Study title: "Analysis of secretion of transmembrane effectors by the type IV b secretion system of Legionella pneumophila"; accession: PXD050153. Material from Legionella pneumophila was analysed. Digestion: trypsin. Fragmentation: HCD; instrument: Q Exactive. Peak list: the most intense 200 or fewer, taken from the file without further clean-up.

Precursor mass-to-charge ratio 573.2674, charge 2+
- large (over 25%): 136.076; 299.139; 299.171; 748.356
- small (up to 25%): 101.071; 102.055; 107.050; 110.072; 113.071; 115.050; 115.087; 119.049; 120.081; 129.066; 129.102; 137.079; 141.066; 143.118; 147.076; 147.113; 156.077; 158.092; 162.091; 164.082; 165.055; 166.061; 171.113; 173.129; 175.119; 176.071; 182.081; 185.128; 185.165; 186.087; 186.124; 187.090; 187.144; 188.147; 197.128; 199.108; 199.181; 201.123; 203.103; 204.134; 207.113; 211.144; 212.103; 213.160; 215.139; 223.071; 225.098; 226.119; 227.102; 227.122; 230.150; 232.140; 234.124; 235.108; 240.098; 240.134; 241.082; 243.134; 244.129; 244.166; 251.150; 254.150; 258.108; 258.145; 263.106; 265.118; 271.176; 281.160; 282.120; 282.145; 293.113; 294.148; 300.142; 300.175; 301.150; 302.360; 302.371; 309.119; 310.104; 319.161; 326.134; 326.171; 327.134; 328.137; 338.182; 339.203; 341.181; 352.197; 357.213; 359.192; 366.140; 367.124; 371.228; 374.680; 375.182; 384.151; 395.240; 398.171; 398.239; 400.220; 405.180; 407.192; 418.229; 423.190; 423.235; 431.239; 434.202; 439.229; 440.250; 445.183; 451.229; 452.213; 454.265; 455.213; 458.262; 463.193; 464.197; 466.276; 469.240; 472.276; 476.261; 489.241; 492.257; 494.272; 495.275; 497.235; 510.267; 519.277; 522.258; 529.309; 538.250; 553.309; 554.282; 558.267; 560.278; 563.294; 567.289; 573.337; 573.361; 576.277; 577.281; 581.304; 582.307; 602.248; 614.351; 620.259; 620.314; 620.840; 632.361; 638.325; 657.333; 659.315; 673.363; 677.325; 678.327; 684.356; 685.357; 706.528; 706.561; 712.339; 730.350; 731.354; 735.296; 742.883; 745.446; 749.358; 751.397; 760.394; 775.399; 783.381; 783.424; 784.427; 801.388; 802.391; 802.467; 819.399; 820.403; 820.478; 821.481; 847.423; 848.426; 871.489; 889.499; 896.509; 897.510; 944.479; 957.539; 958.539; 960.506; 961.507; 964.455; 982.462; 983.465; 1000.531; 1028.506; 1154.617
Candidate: YYAATIHSGY
Conf.: 99%
Close rivals: none
Modified residues: none | Chemical formula: C54H72N12O16 | Calculated mass: 1144.5189 Da | Error: +1.2 ppm | Intensity explained: 51% | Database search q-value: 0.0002 | Precursor neutral mass: 1144.520 Da | Termini: one end was not made by the enzyme | Residues whose order the peaks leave open: S8-G9
Annotation:
imm. H	110.072
imm. Y	136.076
imm. Y 13C	137.079
y1	182.081
int. TI-CO	187.144
int. TI-CO 13C	188.147
int. TI-H2O	197.128
int. YA-CO	207.113
int. TI	215.139
int. HS	225.098
int. AAT-H2O	226.119
int. AAT-H2O 13C	227.122
int. YA	235.108
int. AAT	244.129
int. IH	251.150
int. HSG	282.120
a2	299.139
a2 13C	300.142
y3	326.134
b2	327.134
b2 13C	328.137
int. IHS	338.182
int. TIH	352.197
int. AATI	357.213
y7 2+	374.680
y7 2+ 13C	375.182
b3	398.171
int. YAAT	407.192
int. ATIH	423.235
int. TIHS	439.229
y4-H2O	445.183
y4	463.193
y4 13C	464.197
y5-H2O	558.267
y5	576.277
y5 13C	577.281
y6-H2O	659.315
y6	677.325
y6 13C	678.327
y7-H2O	730.350
y7-H2O 13C	731.354
y7	748.356
y7 13C	749.358
y8-H2O	801.388
y8-H2O 13C	802.391
y8	819.399
y8 13C	820.403
b9	964.455
y9	982.462
y9 13C	983.465